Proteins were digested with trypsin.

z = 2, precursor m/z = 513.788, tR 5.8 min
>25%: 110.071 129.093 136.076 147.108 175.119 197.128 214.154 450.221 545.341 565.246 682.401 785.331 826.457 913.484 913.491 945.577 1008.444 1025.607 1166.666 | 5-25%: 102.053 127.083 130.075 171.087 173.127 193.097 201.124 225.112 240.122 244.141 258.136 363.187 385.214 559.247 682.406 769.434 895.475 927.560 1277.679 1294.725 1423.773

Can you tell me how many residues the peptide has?
10 residues.

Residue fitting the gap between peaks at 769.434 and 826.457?
Gap: 57.023 | Match: glycine (G) | Residue mass: 57.021

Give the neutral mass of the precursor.
Multiplying (m/z − 1.00728) by 2 gives a neutral mass of 1025.561 Da.

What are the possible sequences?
{"ISGSHSGLIR": 0.99}

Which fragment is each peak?
175.119 y1 +R
545.341 y5
682.401 y6 +H
769.434 y7 +S
826.457 y8 +G
913.484 y9 +S
201.124 b2 +IS
895.475 y9-18
173.127 a2
110.071 imm(H)

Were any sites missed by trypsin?
No site was missed.

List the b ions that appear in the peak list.
b2.

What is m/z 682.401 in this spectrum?
m/z 682.401, ion y6, the last 6 residues (HSGLIR), charge 1+.

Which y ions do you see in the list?
y1, y5, y6, y7, y8 and y9.